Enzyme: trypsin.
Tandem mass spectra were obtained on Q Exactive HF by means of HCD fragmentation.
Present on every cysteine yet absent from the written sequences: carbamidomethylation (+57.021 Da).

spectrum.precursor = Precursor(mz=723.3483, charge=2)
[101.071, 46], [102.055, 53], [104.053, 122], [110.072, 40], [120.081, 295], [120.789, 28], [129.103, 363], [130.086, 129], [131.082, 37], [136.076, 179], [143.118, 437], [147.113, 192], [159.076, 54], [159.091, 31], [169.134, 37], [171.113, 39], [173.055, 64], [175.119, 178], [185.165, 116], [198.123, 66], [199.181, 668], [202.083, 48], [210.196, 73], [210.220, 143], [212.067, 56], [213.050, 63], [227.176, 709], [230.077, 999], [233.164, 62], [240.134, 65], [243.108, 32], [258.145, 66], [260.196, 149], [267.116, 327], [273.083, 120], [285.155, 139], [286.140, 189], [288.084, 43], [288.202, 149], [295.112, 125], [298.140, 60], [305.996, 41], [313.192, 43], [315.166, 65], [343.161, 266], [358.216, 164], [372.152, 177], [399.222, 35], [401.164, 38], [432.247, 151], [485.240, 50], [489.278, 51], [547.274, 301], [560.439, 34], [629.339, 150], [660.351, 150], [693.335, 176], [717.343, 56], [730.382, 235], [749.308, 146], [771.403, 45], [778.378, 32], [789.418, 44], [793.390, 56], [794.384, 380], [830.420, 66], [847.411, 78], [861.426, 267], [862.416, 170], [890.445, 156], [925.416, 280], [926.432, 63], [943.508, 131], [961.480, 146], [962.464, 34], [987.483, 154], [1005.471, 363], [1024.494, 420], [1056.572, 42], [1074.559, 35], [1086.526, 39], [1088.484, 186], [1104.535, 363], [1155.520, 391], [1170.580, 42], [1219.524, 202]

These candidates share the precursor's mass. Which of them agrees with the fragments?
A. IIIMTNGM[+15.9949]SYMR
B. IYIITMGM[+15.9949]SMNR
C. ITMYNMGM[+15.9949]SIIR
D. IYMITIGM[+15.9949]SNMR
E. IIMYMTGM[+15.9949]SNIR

Option E: IIMYMTGM[+15.9949]SNIR.

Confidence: 0.99
Assignments:
104.053  imm. M
136.076  imm. Y
175.119  y1
199.181  a2
227.176  b2
288.202  y2
315.166  int SNI
358.216  b3
489.278  y4
629.339  y6-CH4SO
693.335  y6
730.382  y7-CH4SO
794.384  y7
861.426  y8-CH4SO
925.416  y8
1024.494  y9-CH4SO
1088.484  y9
1219.524  y10